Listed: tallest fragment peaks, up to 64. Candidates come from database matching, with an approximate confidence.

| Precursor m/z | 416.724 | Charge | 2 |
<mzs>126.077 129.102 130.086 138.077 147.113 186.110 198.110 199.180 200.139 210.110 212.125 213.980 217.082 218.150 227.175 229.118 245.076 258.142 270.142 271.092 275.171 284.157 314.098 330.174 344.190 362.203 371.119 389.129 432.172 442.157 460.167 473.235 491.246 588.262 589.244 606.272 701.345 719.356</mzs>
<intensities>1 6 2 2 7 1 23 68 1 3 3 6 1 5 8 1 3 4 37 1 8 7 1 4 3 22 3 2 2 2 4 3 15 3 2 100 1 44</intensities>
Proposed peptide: IIDESGAK (0.99)
Modifications: none
Theoretical neutral mass: 831.4338 Da
Backbone bonds with an ion: 7 of 7
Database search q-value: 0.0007
What each peak is:
129.102 y1-H2O
130.086 y1-NH3
147.113 y1
199.180 a2
200.139 y2-H2O
217.082 int. ES
218.150 y2
227.175 b2
229.118 int. ID
245.076 int. DE
258.142 y3-NH3
275.171 y3
344.190 y4-H2O
362.203 y4
389.129 int. DESG
473.235 y5-H2O
491.246 y5
588.262 y6-H2O
589.244 y6-NH3
606.272 y6
701.345 y7-H2O
719.356 y7

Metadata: The analysed material came from Synechocystis sp. PCC 6803. The sample: strain: PCC 6803 wild type; material: cells; genotype: wild type carrying rhamnose-inducible FLAG-tagged protein plasmid; medium: CD medium, high-density cultivation; time: 24 h after rhamnose induction; extract: anti-FLAG co-immunoprecipitation eluate. The proteins were cleaved with trypsin. Run on Q Exactive HF. The peak lists were processed by MaxQuant, which moves fragments of known charge to their 1+ m/z.